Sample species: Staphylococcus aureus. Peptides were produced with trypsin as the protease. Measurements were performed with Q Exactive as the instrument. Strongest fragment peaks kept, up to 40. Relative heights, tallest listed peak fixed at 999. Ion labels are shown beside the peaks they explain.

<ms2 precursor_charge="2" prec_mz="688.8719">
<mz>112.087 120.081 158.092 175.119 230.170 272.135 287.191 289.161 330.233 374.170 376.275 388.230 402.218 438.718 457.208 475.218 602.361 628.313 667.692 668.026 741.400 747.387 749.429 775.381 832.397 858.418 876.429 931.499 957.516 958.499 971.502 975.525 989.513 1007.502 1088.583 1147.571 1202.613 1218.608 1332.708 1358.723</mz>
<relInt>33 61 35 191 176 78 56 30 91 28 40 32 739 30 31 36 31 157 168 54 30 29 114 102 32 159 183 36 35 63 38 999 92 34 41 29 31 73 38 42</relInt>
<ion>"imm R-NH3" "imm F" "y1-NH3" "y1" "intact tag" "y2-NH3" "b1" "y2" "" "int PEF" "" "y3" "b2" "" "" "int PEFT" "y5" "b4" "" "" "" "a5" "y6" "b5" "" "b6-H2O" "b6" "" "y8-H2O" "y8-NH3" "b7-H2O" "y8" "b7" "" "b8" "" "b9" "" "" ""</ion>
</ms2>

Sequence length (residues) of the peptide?
10 residues.

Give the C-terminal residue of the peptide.
R, that is, arginine.

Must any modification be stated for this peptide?
Yes, report a TMT 6/10/11-plex tag on the N-terminus.

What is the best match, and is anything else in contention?
1) (+229.16)-GDPEFTIVNR (99%)

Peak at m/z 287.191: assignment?
The peak at m/z 287.191 is the ion b1, which here means the first residue (G), charge 1+.

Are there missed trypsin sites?
None present.